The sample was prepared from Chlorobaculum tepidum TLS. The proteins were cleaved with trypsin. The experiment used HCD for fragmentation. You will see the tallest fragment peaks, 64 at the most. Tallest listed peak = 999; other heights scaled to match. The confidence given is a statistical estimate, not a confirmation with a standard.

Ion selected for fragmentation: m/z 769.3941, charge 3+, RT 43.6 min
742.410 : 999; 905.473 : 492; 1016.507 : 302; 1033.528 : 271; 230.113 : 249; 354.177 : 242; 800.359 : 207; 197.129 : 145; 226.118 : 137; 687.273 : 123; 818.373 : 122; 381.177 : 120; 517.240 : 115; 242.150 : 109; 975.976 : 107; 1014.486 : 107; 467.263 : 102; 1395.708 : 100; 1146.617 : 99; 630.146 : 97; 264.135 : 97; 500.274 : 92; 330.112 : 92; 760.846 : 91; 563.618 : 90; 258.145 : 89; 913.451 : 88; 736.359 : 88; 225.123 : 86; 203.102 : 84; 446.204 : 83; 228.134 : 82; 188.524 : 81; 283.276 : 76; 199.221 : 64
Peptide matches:
* AADQAM[Oxidation]TILTQIQYPQQLEK, 90%
Modified residues: oxidation on M6
Molecular formula: C100H164N26O34S
Monoisotopic mass: 2305.1624 Da
Error: -0.8 ppm
Bond coverage: 5 of 19
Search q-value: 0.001
Protein: PNPLA domain-containing protein (CT1556, Q8KC70)
Neutral mass: 2305.160 Da
Order not shown by the fragments: A1-I8, L9-Q11, P15-K20
Fragment annotation:
742.410 : 999 y6; 905.473 : 492 y7; 1016.507 : 302 y8-NH3; 1033.528 : 271 y8; 230.113 : 249 a3; 354.177 : 242 int(PQQ); 800.359 : 207 b8-H2O; 197.129 : 145 ?; 226.118 : 137 int(PQ); 687.273 : 123 b7-H2O; 818.373 : 122 b8; 381.177 : 120 ?; 517.240 : 115 int(QYPQ); 242.150 : 109 int(QI); 975.976 : 107 ?; 1014.486 : 107 b10-H2O; 467.263 : 102 int(PQQL); 1395.708 : 100 ?; 1146.617 : 99 y9; 630.146 : 97 ?; 264.135 : 97 ?; 500.274 : 92 y4-NH3; 330.112 : 92 ?; 760.846 : 91 ?; 563.618 : 90 ?; 258.145 : 89 y2-H2O; 913.451 : 88 b9-H2O; 736.359 : 88 ?; 225.123 : 86 ?; 203.102 : 84 ?; 446.204 : 83 ?; 228.134 : 82 ?; 188.524 : 81 ?; 283.276 : 76 ?; 199.221 : 64 ?